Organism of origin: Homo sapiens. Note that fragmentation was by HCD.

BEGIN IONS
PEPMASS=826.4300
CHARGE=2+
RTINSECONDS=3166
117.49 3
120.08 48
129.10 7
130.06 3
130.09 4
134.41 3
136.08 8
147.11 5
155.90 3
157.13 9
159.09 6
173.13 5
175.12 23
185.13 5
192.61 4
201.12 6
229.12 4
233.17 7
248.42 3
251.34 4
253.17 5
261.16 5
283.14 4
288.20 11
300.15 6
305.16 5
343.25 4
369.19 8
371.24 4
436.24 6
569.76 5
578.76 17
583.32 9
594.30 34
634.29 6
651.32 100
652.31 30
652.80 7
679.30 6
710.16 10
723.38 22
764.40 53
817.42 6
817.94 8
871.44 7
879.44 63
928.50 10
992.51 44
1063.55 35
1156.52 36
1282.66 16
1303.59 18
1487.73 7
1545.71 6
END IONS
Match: RGDFLALDLGGTNFR [0.99]
Modifications: none
Molecular formula: C73H114N22O22
Mass error: -1.4 ppm
Intensity explained: 60%
Bonds covered: 7 of 14
Species: Homo sapiens
Observed mass: 1650.845 Da
Residues the ladder does not order: R1-L5, G11-F14
Interpreted peaks: 175.12 y_1; 594.30 y_5; 651.32 y_6; 764.40 y_7; 879.44 y_8; 992.51 y_9; 1063.55 y_10; 305.16 y_2-NH3; 634.29 y_6-NH3; 871.44 b_8-NH3; 817.42 precursor-H2O++; 157.13 internal LA-CO; 185.13 internal LA; 201.12 internal LD-CO; 229.12 internal LD; 233.17 internal FL-CO; 261.16 internal FL; 300.15 internal ALD; 120.08 imm(F)